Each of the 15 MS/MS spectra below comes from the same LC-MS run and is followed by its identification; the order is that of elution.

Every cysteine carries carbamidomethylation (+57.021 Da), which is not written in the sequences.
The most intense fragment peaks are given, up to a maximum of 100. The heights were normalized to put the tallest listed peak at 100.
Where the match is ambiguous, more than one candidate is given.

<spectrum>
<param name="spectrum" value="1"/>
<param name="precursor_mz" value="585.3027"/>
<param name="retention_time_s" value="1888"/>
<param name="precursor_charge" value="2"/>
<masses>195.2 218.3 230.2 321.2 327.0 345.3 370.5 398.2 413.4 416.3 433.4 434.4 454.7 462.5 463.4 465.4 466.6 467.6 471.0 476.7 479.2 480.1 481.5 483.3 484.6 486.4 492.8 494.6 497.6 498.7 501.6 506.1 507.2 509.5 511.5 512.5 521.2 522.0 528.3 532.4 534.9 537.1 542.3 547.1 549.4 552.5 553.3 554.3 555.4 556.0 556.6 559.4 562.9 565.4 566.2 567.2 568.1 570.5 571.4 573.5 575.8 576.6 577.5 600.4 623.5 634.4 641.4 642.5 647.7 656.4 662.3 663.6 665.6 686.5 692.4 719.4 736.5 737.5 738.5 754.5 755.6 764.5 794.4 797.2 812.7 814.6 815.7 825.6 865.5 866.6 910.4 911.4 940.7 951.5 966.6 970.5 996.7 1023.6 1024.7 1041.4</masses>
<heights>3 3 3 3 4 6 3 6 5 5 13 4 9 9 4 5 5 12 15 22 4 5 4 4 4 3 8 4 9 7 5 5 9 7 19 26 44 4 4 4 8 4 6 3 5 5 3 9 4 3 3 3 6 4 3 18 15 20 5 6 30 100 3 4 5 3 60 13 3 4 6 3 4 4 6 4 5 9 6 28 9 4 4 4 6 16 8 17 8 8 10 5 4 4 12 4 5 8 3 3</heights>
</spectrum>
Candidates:
  TGADAIAHGATGK [very high]
Backbone bonds with an ion: 10 of 12
Marked peaks: y5 at 433.4 | y6 at 570.5 | y7 at 641.4 | y8 at 754.5 | y9 at 825.6 | y10++ at 471.0 | b3 at 230.2 | b4 at 345.3 | b7 at 600.4 | b8 at 737.5 | b9 at 794.4 | b10 at 865.5 | b11 at 966.6 | b12 at 1023.6 | b12++ at 512.5 | y7-H2O at 623.5 | y8-H2O at 736.5 | b8-H2O at 719.4 | prec-H2O++ at 576.6 | y5 iso1 at 434.4 | y6 iso1 at 571.4 | y7 iso1 at 642.5 | y8 iso1 at 755.6 | b12 iso1 at 1024.7

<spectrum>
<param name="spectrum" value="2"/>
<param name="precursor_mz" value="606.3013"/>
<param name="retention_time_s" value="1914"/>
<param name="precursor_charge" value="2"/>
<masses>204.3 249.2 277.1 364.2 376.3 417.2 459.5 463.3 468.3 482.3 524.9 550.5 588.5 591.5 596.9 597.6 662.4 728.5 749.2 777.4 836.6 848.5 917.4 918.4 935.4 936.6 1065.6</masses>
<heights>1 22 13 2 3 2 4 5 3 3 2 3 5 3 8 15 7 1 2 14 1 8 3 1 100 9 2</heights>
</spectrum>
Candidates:
  YISADAQSSAAK [very high]
Backbone bonds with an ion: 8 of 11
Marked peaks: y4 at 376.3 | y5 at 463.3 | y6 at 591.5 | y7 at 662.4 | y8 at 777.4 | y9 at 848.5 | y10 at 935.4 | y10++ at 468.3 | b2 at 277.1 | b3 at 364.2 | b5 at 550.5 | b11 at 1065.6 | y10-H2O at 917.4 | y10-H2O++ at 459.5 | b4-H2O at 417.2 | a2 at 249.2 | prec-H2O++ at 597.6 | y10 iso1 at 936.6

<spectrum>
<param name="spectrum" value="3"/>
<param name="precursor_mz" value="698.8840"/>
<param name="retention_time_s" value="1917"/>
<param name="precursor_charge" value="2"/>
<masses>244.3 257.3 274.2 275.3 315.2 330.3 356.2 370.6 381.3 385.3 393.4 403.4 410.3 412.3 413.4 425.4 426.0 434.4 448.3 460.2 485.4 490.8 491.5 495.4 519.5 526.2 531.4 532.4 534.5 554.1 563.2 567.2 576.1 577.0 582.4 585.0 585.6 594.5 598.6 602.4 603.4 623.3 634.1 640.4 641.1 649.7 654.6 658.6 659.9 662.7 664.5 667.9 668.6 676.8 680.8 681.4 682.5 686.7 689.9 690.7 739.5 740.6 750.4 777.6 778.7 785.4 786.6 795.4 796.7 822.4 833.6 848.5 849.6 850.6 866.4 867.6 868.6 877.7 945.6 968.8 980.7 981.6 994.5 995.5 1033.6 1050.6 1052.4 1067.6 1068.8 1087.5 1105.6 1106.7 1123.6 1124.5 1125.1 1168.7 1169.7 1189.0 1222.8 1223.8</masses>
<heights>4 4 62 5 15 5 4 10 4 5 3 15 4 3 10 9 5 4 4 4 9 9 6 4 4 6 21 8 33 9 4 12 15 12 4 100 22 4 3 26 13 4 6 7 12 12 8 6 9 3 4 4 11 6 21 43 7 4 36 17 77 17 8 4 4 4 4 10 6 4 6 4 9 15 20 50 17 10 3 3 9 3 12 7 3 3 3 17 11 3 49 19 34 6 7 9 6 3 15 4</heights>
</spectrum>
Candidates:
  VETSLQHAKEVR [very high]
Backbone bonds with an ion: 10 of 11
Marked peaks: y2 at 274.2 | y3 at 403.4 | y4 at 531.4 | y5 at 602.4 | y6 at 739.5 | y7 at 867.6 | y8 at 980.7 | y8++ at 490.8 | y9 at 1067.6 | y9++ at 534.5 | y10 at 1168.7 | y10++ at 585.0 | b3 at 330.3 | b7 at 795.4 | b8 at 866.4 | b9 at 994.5 | b10 at 1123.6 | b11 at 1222.8 | y2-NH3 at 257.3 | y3-H2O at 385.3 | y7-H2O at 849.6 | y9-NH3 at 1050.6 | b6-H2O at 640.4 | b8-H2O at 848.5 | b10-H2O at 1105.6 | prec-H2O++ at 689.9 | y4 iso1 at 532.4 | y5 iso1 at 603.4 | y6 iso1 at 740.6 | y7 iso1 at 868.6 | y8 iso1 at 981.6 | b9 iso1 at 995.5 | y9 iso1 at 1068.8 | b10-H2O iso1 at 1106.7 | b10 iso1 at 1124.5 | y10 iso1 at 1169.7 | b11 iso1 at 1223.8

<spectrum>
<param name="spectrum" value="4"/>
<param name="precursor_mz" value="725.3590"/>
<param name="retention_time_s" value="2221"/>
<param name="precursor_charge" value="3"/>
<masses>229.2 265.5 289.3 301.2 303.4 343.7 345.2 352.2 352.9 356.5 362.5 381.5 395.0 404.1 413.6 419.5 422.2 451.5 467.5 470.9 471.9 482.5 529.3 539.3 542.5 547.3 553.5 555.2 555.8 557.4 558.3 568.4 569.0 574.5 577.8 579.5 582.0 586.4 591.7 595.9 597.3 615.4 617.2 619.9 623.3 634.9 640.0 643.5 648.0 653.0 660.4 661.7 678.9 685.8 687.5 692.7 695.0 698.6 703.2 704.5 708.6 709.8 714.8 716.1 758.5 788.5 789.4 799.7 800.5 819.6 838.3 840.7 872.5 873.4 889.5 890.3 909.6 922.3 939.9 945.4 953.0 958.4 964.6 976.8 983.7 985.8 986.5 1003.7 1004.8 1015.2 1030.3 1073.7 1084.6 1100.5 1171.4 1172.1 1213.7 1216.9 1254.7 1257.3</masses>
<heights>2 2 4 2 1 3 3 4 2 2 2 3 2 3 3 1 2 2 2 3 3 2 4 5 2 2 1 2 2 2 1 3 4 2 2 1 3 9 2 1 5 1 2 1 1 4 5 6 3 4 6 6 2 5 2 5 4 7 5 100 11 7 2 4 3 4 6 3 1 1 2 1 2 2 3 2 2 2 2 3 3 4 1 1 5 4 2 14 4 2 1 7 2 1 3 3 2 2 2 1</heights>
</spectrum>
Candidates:
  NREIM[+15.9949]GATNPANADEGTIRK [very high]
Backbone bonds with an ion: 2 of 19
Marked peaks: b5 at 660.4 | b7 at 788.5 | y11++ or b11++ at 586.4 | y9 or b9 at 1003.7

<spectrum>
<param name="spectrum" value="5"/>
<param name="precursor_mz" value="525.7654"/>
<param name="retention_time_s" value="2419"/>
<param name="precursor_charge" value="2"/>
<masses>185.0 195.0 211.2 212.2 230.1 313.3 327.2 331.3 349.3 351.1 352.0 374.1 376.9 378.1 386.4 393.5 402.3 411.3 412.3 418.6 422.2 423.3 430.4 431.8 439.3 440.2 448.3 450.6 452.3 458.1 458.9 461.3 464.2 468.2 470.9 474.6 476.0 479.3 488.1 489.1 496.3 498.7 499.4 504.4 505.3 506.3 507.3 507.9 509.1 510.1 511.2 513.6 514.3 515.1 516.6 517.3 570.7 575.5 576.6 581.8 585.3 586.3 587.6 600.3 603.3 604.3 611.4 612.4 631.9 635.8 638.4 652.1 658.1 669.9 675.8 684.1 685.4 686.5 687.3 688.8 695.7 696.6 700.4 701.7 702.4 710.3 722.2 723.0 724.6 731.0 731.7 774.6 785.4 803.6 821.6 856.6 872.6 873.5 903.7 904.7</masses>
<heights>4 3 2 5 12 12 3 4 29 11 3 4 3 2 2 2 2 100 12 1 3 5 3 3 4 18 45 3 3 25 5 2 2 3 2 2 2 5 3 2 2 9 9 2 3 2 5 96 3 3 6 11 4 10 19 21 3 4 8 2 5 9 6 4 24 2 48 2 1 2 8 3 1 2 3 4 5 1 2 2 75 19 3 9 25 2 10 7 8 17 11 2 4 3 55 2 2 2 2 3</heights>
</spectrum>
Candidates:
  DNPLYVSSR [very high]
Backbone bonds with an ion: 5 of 8
Marked peaks: y3 at 349.3 | y4 at 448.3 | y5 at 611.4 | y6 at 724.6 | y7 at 821.6 | y7++ at 411.3 | b2 at 230.1 | b3 at 327.2 | b4 at 440.2 | b5 at 603.3 | b6 at 702.4 | y7-H2O at 803.6 | b2-H2O at 212.2 | b4-H2O at 422.2 | b4-NH3 at 423.3 | b5-H2O at 585.3 | b5-NH3 at 586.3 | b6-NH3 at 685.4 | prec-H2O++ at 516.6 | b5 iso1 at 604.3 | y5 iso1 at 612.4 | b6-NH3 iso1 at 686.5

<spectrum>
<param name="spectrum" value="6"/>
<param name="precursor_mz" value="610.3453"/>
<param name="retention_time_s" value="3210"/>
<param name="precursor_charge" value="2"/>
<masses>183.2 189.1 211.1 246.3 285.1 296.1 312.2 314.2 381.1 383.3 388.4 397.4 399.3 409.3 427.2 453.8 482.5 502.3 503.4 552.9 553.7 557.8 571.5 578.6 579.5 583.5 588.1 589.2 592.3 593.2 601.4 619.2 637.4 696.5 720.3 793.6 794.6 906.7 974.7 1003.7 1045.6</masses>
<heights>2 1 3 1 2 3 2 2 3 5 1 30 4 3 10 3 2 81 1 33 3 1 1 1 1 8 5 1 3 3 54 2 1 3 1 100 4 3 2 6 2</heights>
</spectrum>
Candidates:
  DTPLPITVHAR [very high]
Backbone bonds with an ion: 9 of 10
Marked peaks: y2 at 246.3 | y3 at 383.3 | y4 at 482.5 | y5 at 583.5 | y6 at 696.5 | y7 at 793.6 | y7++ at 397.4 | y8 at 906.7 | y8++ at 453.8 | y9 at 1003.7 | y9++ at 502.3 | y10++ at 552.9 | b3 at 314.2 | b4 at 427.2 | b6 at 637.4 | b9 at 974.7 | b3-H2O at 296.1 | b4-H2O at 409.3 | a4 at 399.3 | prec-H2O++ at 601.4 | y7 iso1 at 794.6

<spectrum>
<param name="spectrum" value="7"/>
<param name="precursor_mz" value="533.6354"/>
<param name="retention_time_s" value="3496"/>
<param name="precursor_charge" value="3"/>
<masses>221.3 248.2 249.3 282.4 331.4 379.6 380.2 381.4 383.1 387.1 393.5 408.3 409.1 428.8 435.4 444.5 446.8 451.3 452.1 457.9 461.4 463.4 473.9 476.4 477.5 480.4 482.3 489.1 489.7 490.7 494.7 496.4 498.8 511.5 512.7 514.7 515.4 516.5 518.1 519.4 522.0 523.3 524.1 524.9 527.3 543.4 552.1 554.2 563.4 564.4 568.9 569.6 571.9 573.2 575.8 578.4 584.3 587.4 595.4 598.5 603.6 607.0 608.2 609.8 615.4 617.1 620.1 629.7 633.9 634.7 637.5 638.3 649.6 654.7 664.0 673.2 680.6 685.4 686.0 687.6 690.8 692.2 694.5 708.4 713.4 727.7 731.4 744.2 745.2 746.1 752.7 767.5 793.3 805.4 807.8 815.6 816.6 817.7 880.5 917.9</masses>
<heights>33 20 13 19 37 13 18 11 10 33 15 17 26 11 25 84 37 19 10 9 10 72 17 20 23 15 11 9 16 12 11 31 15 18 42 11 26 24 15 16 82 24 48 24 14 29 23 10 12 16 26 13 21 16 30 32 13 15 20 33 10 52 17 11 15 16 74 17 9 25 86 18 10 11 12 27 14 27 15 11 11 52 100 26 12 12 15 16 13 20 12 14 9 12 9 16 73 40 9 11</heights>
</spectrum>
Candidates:
  TDGLQGLKENVIVGR [high]
Backbone bonds with an ion: 8 of 14
Marked peaks: y3 at 331.4 | y4 at 444.5 | y5 at 543.4 | y8++ at 457.9 | y9++ at 514.7 | y11++ at 607.0 | y13++ at 692.2 | b4 at 387.1 | b5 at 515.4 | b7 at 685.4 | b11++ at 578.4

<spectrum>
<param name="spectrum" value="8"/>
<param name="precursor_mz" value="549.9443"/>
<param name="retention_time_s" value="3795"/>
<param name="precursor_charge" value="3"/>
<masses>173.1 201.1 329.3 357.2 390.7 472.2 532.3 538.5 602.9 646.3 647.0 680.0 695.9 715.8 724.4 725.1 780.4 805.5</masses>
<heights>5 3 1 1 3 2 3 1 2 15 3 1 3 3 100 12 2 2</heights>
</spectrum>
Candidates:
  SIGVSNFYPEHLER [high]
Backbone bonds with an ion: 5 of 13
Marked peaks: y6 at 780.4 | y6++ at 390.7 | y7++ at 472.2 | y10++ at 646.3 | y11++ at 695.9 | y12++ at 724.4 | b2 at 201.1 | b4 at 357.2 | a2 at 173.1

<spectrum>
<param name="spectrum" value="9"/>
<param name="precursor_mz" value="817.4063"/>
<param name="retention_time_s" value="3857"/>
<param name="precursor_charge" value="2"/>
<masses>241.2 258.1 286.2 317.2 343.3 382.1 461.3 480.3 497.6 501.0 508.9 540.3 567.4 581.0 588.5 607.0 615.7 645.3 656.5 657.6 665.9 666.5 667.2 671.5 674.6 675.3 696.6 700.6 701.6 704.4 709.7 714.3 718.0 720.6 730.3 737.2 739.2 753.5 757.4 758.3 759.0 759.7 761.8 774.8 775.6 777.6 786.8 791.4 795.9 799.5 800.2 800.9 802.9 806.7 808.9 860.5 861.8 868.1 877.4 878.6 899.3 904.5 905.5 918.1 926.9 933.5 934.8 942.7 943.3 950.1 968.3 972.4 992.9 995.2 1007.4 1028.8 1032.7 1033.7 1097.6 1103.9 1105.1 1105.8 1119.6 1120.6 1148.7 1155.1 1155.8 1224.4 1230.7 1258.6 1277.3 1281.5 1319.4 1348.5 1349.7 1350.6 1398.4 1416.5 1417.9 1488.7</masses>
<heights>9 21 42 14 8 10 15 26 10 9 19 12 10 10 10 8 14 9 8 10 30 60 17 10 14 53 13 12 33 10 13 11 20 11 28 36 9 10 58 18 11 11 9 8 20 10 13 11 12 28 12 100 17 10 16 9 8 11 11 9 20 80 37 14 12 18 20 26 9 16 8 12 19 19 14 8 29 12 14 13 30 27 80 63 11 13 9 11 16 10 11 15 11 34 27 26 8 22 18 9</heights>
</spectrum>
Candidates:
  WVTQSQFGGYYVAK [very high]
Backbone bonds with an ion: 9 of 13
Marked peaks: y3 at 317.2 | y4 at 480.3 | y6 at 700.6 | y7 at 757.4 | y8 at 904.5 | y9 at 1032.7 | y10 at 1119.6 | y12 at 1348.5 | b2 at 286.2 | b6 at 730.3 | b7 at 877.4 | b12 at 1416.5 | b7-NH3 at 860.5 | a2 at 258.1 | y7 iso1 at 758.3 | y8 iso1 at 905.5 | y9 iso1 at 1033.7 | y10 iso1 at 1120.6 | y12 iso1 at 1349.7

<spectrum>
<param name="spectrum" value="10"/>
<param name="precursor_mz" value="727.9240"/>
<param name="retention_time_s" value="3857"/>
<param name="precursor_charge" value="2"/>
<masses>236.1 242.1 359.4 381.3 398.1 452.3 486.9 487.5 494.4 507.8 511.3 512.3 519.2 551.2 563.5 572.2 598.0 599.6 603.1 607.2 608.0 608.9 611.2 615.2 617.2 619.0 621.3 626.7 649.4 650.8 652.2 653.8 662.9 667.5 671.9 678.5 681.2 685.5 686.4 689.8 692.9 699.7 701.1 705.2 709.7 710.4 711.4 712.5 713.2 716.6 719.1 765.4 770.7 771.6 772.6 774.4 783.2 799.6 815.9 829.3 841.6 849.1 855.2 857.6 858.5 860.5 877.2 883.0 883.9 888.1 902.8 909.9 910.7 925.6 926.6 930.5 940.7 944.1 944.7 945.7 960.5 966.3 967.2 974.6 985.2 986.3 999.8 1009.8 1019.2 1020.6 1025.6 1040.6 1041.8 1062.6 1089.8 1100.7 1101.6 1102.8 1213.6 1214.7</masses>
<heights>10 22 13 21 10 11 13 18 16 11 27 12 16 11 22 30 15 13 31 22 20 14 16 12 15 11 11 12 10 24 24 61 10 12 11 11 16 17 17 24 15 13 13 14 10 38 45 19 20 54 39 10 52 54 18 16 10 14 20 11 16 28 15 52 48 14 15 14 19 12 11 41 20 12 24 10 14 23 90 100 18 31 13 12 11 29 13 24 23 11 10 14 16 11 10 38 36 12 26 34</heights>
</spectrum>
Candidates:
  LQLGVSSPSVQALR [very high]
Backbone bonds with an ion: 7 of 13
Marked peaks: y3 at 359.4 | y4 at 487.5 | y7 at 770.7 | y8 at 857.6 | y9 at 944.7 | y11 at 1100.7 | y12 at 1213.6 | b2 at 242.1 | b5 at 511.3 | b7 at 685.5 | b5-NH3 at 494.4 | b7-H2O at 667.5 | b8-NH3 at 765.4 | prec-H2O++ at 719.1 | b5 iso1 at 512.3

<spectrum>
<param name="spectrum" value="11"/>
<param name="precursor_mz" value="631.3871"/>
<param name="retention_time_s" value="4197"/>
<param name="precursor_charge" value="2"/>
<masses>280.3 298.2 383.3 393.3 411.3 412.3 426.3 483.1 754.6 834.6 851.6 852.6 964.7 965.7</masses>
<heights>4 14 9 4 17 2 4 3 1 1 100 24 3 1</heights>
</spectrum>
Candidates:
  SPLIPNGPLVVR [high]
Backbone bonds with an ion: 2 of 11
Marked peaks: y8 at 851.6 | y8++ at 426.3 | y9 at 964.7 | y9++ at 483.1 | b3 at 298.2 | b4 at 411.3 | b3-H2O at 280.3 | b4-H2O at 393.3 | a4 at 383.3 | b4 iso1 at 412.3 | y8 iso1 at 852.6 | y9 iso1 at 965.7

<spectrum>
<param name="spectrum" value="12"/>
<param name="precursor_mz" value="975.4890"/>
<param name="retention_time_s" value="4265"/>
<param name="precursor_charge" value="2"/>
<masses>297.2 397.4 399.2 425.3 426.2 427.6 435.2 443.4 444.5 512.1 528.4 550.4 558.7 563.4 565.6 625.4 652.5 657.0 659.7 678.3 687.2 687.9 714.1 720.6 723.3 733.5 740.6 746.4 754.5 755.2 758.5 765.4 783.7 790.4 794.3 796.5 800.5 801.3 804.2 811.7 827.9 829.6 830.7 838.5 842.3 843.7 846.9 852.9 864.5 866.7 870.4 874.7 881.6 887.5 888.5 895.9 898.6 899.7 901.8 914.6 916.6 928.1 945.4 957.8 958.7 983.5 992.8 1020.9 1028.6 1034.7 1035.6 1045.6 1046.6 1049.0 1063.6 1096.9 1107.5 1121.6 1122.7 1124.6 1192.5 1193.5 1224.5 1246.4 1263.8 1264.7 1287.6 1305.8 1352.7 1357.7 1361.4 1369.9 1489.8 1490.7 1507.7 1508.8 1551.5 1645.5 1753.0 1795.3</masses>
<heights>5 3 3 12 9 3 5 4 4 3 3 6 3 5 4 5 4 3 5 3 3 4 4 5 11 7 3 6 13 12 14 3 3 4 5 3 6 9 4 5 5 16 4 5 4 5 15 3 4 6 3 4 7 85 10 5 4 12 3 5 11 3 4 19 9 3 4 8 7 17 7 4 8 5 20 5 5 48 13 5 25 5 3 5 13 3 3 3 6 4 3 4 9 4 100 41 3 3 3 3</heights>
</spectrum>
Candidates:
  ATGNVPFAASFPGGIEESAK [very high]
Backbone bonds with an ion: 9 of 19
Marked peaks: y5 at 563.4 | y7 at 733.5 | y8 at 790.4 | y9 at 887.5 | y10 at 1034.7 | y11 at 1121.6 | y12 at 1192.5 | y13 at 1263.8 | y15 at 1507.7 | y15++ at 754.5 | b5 at 443.4 | b8 at 758.5 | b9 at 829.6 | b10 at 916.6 | b11 at 1063.6 | y9-NH3 at 870.4 | y15-H2O at 1489.8 | b5-H2O at 425.3 | b8-H2O at 740.6 | b10-H2O at 898.6 | b10-NH3 at 899.7 | b11-H2O at 1045.6 | b11-NH3 at 1046.6 | b15-H2O at 1369.9 | b9 iso1 at 830.7 | y9 iso1 at 888.5 | y11 iso1 at 1122.7 | y12 iso1 at 1193.5 | y13 iso1 at 1264.7 | y15 iso1 at 1508.8

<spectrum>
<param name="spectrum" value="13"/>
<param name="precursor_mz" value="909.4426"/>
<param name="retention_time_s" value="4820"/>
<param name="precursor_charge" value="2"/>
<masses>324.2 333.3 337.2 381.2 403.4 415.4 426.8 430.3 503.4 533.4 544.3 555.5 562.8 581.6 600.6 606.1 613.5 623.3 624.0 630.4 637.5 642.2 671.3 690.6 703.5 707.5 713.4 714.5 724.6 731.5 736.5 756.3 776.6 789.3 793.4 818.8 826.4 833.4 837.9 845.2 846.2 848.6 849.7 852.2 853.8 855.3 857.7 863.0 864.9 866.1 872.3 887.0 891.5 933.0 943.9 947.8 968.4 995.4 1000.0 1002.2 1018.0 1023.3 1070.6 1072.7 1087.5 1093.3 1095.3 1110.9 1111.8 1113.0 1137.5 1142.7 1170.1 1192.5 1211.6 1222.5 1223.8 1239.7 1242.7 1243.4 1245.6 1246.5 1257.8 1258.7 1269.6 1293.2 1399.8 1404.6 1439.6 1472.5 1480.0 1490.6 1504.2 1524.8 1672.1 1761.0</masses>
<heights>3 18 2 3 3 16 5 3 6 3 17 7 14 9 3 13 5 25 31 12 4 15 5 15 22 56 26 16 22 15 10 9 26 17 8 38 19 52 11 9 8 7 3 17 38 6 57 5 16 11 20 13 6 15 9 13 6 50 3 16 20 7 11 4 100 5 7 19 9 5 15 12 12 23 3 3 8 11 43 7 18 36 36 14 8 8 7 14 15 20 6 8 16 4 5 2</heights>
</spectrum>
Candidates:
  TGVGVFGLSFYENNADK [very high]
Backbone bonds with an ion: 8 of 16
Marked peaks: y3 at 333.3 | y6 at 690.6 | y7 at 853.8 | y9 at 1087.5 | y11 at 1257.8 | y12 at 1404.6 | b8 at 731.5 | b9 at 818.8 | b16 at 1672.1 | y4-NH3 at 430.3 | y9-NH3 at 1070.6 | b7-H2O at 600.6 | a6 at 533.4 | b12-H2O or y11-H2O at 1239.7 | y11 iso1 at 1258.7

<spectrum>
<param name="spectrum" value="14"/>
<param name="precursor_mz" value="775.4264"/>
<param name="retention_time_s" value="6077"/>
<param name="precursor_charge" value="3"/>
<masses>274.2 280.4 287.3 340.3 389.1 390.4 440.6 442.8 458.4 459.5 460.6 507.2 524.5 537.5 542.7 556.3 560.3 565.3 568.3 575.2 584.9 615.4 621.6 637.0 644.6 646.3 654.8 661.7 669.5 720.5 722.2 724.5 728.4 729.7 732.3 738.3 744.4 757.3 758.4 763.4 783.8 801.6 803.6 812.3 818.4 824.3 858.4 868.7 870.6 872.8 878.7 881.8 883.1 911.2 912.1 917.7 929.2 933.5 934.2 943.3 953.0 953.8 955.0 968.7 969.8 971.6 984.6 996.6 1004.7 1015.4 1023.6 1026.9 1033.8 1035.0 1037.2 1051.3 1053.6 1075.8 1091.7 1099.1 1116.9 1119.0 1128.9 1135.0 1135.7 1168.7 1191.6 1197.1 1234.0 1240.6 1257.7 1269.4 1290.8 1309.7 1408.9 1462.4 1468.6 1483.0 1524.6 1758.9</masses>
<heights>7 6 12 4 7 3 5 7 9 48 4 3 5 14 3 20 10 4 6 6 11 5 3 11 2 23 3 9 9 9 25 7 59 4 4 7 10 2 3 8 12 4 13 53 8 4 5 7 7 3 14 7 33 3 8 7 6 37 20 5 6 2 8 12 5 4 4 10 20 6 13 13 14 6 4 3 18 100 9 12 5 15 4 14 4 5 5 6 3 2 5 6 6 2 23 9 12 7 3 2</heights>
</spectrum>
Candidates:
  AAPVTGADEIASLLVEQVTGQVR [very high]
Backbone bonds with an ion: 13 of 22
Marked peaks: y2 at 274.2 | y4 at 459.5 | y5 at 560.3 | y10 at 1128.9 | y11++ at 621.6 | y14++ at 757.3 | y18++ at 943.3 | y21++ at 1091.7 | b7 at 568.3 | b9 at 812.3 | b11 at 996.6 | b14 at 1309.7 | b15 at 1408.9 | b18++ at 883.1 | b19++ at 933.5 | b22++ at 1075.8 | y4 iso1 at 460.6

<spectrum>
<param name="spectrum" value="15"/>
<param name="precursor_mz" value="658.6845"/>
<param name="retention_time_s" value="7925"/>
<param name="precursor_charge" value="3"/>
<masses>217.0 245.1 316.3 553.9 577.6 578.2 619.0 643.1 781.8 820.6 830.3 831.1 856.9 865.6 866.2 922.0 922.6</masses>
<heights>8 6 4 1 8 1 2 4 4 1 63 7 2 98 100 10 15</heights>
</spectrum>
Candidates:
  MIAPSLEEIAVEMEGKVK [high]
Backbone bonds with an ion: 5 of 17
Marked peaks: y7 at 820.6 | y14++ at 781.8 | y15++ at 830.3 | y16++ at 865.6 | y16+++ at 577.6 | y17++ at 922.0 | b2 at 245.1 | b3 at 316.3

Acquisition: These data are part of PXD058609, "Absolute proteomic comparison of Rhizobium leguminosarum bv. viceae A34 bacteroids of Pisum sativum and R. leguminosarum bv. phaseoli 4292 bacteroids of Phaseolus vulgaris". The sample: material: root nodule bacteroids. Digested with trypsin. Data were collected with CID fragmentation on LTQ Orbitrap. Fragment m/z values are accurate only to about 0.5.